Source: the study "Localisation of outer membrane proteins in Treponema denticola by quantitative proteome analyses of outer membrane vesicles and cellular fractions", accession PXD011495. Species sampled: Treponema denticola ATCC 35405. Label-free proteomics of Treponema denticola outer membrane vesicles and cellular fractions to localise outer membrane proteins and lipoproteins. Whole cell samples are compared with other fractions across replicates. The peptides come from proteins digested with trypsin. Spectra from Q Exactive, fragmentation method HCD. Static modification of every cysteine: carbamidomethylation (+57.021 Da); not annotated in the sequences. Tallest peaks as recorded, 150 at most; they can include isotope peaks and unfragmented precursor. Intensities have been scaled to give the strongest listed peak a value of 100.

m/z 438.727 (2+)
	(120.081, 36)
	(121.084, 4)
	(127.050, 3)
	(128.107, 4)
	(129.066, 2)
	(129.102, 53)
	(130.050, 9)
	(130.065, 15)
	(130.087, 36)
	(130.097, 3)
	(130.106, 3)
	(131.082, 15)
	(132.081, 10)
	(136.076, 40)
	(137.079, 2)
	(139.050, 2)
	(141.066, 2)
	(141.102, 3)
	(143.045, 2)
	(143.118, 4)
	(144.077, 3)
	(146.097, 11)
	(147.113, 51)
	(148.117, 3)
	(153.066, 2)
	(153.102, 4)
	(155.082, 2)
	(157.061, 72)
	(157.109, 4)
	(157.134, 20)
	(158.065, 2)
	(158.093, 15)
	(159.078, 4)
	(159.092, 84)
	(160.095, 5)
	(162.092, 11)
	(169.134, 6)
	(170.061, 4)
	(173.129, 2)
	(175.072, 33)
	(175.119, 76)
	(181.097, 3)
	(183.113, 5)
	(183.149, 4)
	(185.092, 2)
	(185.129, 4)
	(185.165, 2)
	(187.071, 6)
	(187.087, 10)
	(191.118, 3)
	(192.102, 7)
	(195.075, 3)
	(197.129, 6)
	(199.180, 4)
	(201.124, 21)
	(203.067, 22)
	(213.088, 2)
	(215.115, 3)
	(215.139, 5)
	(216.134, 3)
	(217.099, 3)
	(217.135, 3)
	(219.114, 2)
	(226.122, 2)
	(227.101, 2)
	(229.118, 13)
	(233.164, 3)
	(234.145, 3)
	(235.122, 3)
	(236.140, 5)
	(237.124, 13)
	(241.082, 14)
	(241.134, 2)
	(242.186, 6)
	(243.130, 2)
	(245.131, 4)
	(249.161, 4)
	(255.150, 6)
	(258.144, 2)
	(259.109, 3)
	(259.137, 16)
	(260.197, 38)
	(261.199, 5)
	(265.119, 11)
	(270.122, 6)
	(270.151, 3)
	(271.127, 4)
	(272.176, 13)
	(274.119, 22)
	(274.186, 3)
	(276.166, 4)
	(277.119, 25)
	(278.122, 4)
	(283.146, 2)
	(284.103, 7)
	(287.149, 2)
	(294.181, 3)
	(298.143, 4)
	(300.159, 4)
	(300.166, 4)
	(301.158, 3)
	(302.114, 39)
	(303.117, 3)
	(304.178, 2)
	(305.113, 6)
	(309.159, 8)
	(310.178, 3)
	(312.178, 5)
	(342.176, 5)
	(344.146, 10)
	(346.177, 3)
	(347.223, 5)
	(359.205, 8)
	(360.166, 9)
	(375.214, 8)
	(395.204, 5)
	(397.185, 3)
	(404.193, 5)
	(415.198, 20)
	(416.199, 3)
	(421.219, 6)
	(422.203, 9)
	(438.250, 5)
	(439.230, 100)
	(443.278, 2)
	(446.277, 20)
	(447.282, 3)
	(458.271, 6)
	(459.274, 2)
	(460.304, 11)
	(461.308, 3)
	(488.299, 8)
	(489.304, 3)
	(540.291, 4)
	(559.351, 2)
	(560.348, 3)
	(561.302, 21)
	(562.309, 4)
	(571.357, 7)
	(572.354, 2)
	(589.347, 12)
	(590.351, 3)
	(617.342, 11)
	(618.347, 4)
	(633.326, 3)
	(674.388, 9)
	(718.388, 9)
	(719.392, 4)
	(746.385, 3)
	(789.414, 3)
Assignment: SDIDWLK
Est. probability: 99%
Mods: none
Formula: C40H61N9O13
Matched intensity: 29%
Bond coverage: 6 of 6
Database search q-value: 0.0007
Source protein: Nicotinate phosphoribosyltransferase (TDE_0174, Q73RB7)
Protein's organism: Treponema denticola
Order not fixed by the main ion series: none
Identified fragments: 159.092 [Imm-W]; 129.102 [y1-H2O]; 147.113 [y1]; 260.197 [y2]; 130.087 [y1-NH3]; 175.072 [a2]; 203.067 [b2]; 561.302 [y4]; 415.198 [internal IDW]; 446.277 [y3]; 344.146 [internal DID]; 674.388 [y5]; 242.186 [y2-H2O]; 160.095 [Imm-W+i]; 261.199 [y2+i]; 562.309 [y4+i]; 298.143 [b3-H2O]; 789.414 [y6]; 447.282 [y3+i]; 148.117 [y1+i]; 416.199 [internal IDW+i]